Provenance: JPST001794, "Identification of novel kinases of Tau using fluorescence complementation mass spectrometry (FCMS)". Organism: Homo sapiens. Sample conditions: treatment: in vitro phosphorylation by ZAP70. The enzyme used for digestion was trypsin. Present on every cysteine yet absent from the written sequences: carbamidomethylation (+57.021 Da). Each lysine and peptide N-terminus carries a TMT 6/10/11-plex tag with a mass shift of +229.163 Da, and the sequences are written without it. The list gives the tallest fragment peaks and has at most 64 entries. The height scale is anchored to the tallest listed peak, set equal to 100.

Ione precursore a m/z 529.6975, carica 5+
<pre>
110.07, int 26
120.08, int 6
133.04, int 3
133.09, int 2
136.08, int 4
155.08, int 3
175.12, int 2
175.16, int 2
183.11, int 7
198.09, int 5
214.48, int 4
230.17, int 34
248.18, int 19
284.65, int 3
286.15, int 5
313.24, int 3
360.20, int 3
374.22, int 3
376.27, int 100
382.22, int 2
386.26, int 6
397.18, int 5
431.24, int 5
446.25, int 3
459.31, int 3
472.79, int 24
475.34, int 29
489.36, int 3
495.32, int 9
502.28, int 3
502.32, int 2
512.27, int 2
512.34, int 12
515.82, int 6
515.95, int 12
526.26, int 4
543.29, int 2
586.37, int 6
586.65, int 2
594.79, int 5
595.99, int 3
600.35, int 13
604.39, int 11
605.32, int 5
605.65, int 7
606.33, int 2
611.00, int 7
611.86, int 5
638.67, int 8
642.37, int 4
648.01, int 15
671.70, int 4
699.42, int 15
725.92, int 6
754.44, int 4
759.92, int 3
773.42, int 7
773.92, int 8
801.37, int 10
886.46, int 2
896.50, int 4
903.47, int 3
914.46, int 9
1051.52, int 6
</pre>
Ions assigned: 110.07 -> immonium H | 133.04 -> immonium C(cam) | 155.08 -> internal-PG | 230.17 -> whole tag | 376.27 -> y1 | 397.18 -> internal-PGGGQ | 475.34 -> y2 | 512.34 -> internal-KPG | 515.95 -> b10^3+ | 526.26 -> b8^2+ | 586.37 -> y3-H2O | 594.79 -> b9^2+ | 604.39 -> y3 | 605.32 -> b14^3+ | 605.65 -> b14^3+ iso1 | 648.01 -> b15^3+ | 773.42 -> b10^2+ | 773.92 -> b10^2+ iso1 | 801.37 -> b6 | 886.46 -> a7 | 914.46 -> b7 | 1051.52 -> b8
Proposed peptide: CGSLGN(-nh3)IHHKPGGGQVEVK
ID confidence: favoured, 70%